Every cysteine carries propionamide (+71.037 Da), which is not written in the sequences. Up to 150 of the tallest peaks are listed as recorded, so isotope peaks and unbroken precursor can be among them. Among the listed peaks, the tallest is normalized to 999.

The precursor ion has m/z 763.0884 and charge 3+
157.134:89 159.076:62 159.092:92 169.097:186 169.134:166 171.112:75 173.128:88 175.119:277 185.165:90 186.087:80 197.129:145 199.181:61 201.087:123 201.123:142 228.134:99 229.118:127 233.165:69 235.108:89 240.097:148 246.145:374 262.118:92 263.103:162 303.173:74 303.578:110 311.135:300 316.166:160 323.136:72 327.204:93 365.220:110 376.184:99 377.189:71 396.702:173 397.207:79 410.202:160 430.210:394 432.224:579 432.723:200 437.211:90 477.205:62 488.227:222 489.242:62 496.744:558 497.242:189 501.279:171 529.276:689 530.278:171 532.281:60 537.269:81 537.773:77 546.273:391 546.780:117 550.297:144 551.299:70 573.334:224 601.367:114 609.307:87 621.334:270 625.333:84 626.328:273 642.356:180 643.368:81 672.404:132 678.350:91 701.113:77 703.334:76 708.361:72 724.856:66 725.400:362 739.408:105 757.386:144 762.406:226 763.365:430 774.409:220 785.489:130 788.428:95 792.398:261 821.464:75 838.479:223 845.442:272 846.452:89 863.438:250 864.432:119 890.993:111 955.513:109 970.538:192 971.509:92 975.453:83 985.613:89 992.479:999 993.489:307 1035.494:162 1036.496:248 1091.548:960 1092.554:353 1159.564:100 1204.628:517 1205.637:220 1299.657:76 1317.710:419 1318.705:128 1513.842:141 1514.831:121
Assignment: HIADLAGNAEVILPVPAFNVIN - secure
Modifications: none
Chemical formula: C105H167N27O30
Precursor error: +2.7 ppm
Backbone bonds with an ion: 12 of 21
Source protein: Alpha-enolase (ENO1, Q9XSJ4)
Residues whose order the peaks leave open: H1-D4, P14-V15, P16-V20, I21-N22
Annotated peaks: int. PA = 169.097, int. PV-CO = 169.134, int. NA = 186.087, int. PV = 197.129, int. AE = 201.087, y2-H2O = 228.134, y2-NH3 = 229.118, y2 = 246.145, int. FN = 262.118, int. PAF = 316.166, y3-H2O = 327.204, int. PVPA = 365.220, b8^2 = 396.702, b8^2 M+1 = 397.207, int. PAFN = 430.210, b9^2 = 432.224, b9^2 M+1 = 432.723, b4 = 437.211, b10-NH3^2 = 488.227, b10^2 = 496.744, b10^2 M+1 = 497.242, int. PAFNV = 529.276, int. PAFNV M+1 = 530.278, b5-H2O = 532.281, b11-H2O^2 = 537.269, b11-H2O^2 M+1 = 537.773, b11^2 = 546.273, b11^2 M+1 = 546.780, b5 = 550.297, b5 M+1 = 551.299, b6 = 621.334, int. PVPAFN = 626.328, int. PAFNVI = 642.356, b7 = 678.350, y7-NH3 = 757.386, y7 = 774.409, b8 = 792.398, b9 = 863.438, y9 = 970.538, b10-NH3 = 975.453, b10 = 992.479, b10 M+1 = 993.489, b11 = 1091.548, b11 M+1 = 1092.554, b12 = 1204.628, b12 M+1 = 1205.637, b13 = 1317.710, b13 M+1 = 1318.705, b15 = 1513.842

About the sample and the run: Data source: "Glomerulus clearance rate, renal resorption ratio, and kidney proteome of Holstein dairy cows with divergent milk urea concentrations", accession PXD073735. In terms of species, the sample is from Bos taurus. Conditions of this sample: strain: German Holstein; material: kidney cortex and medulla; medium: total mixed ration, 15% crude protein. Protein digestion was performed with trypsin. The data come from Q Exactive HF.